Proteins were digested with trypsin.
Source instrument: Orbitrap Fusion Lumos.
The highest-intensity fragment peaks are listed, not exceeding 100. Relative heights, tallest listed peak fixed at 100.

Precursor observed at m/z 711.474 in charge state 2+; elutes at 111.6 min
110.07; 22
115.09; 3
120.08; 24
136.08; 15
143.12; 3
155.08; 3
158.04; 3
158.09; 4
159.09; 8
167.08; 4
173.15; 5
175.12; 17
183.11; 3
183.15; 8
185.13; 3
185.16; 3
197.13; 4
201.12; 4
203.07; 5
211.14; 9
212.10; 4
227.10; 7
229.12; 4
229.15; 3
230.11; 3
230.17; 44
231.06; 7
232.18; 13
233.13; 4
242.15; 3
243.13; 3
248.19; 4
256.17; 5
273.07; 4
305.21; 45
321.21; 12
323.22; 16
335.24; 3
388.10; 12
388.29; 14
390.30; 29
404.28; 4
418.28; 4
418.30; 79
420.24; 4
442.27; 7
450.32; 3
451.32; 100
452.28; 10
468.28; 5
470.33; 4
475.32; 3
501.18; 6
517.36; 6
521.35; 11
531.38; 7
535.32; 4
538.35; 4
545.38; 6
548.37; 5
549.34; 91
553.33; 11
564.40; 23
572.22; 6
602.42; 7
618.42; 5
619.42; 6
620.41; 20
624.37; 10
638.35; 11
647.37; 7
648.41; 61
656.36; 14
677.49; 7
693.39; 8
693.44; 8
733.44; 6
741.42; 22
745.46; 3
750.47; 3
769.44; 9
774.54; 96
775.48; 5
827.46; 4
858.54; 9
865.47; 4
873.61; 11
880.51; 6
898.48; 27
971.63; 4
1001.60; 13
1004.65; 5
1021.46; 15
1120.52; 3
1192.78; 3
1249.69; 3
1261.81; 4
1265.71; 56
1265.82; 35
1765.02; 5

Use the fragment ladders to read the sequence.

The neutral mass is 1420.933 Da for the 2+ precursor at m/z 711.474.

With water plus a proton (19.018) as the starting point, the y ladder from the C-terminus reads:
y1 451.32: +432.30 = K(+304.21)
y2 564.40: +113.08 = L/I
y3 677.49: +113.09 = L/I
y4 774.54: +97.05 = P
y5 873.61: +99.07 = V
y6 1004.65: +131.04 = M
From the final y ion to the full peptide (MH+): 417.29 = L/I with the terminal +304.21

We read the b series from the N-terminus, starting from a proton (1.007):
b1 418.30: +417.29 = L/I with the terminal +304.21
b2 549.34: +131.04 = M
b3 648.41: +99.07 = V
b4 745.46: +97.05 = P
b5 858.54: +113.08 = L/I
b6 971.63: +113.09 = L/I
Remainder from the last b ion to MH+ minus water: 432.30 = K(+304.21)

Peptide matched to the spectrum: [+304.2071]-LMVPLLK[+304.2071], computed mass 1420.934 Da. The masses do not tell L from I, so that choice is not read from the ladders.

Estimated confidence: 99%
Peaks accounted for:
183.15,int(PL-CO)
197.13,int(VP)
211.14,int(PL)
305.21,intact tag
390.30,a1
418.30,b1
451.32,y1
521.35,a2
549.34,b2
564.40,y2
620.41,a3
648.41,b3
677.49,y3
745.46,b4
774.54,y4
858.54,b5
873.61,y5
971.63,b6
1004.65,y6